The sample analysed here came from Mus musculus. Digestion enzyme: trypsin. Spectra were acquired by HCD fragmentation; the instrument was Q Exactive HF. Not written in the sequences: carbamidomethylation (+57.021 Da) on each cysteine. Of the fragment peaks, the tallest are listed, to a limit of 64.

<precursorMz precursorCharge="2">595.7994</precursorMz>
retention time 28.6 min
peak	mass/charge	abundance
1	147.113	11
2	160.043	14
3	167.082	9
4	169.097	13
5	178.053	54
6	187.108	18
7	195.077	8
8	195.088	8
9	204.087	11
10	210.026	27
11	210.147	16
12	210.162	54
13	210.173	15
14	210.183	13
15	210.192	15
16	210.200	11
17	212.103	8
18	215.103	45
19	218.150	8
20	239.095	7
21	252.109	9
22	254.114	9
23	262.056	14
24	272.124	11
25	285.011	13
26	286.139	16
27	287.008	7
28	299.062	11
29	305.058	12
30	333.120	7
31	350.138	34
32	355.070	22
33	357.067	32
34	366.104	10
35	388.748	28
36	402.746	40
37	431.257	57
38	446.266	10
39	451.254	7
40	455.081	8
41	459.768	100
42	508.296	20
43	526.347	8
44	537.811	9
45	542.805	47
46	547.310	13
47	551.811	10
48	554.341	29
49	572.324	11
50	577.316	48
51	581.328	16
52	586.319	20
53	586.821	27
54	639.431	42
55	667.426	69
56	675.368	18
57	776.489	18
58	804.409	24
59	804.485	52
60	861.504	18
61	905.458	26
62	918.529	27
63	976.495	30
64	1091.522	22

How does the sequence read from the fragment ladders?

The 2+ precursor ion, m/z 595.7994, has neutral mass 1189.584 Da.

y fragments, read from the C-terminus, starting with one water and one proton (19.018):
y1 147.113: +128.095 = K
y2 218.150: +71.037 = A
y4 446.266: +228.116 = a gap (could be D + L/I, or E + V, in either order)
y5 547.310: +101.044 = T
y6 675.368: +128.058 = Q
y7 804.409: +129.041 = E
y8 905.458: +101.049 = T
y9 976.495: +71.037 = A
y10 1091.522: +115.027 = D
What remains between the final y ion and the whole peptide (MH+)? 99.07 = V

b ladder as read from the N-terminus, with a proton (1.007) as the base:
b2 215.103: +214.096 = a gap (could be D + V, in either order)
b3 286.139: +71.036 = A

That gives VDATEQT[gap 228.116]AK; these steps do not settle the rest.

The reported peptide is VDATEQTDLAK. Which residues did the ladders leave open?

Gap 228.116 -> DL (228.111)
Peptide mass: 1189.583 Da (calculated).

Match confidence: high
Marked peaks:
* 147.113 = y1
* 187.108 = a2
* 215.103 = b2
* 218.150 = y2
* 286.139 = b3
* 446.266 = y4
* 547.310 = y5
* 675.368 = y6
* 804.409 = y7
* 905.458 = y8
* 976.495 = y9
* 1091.522 = y10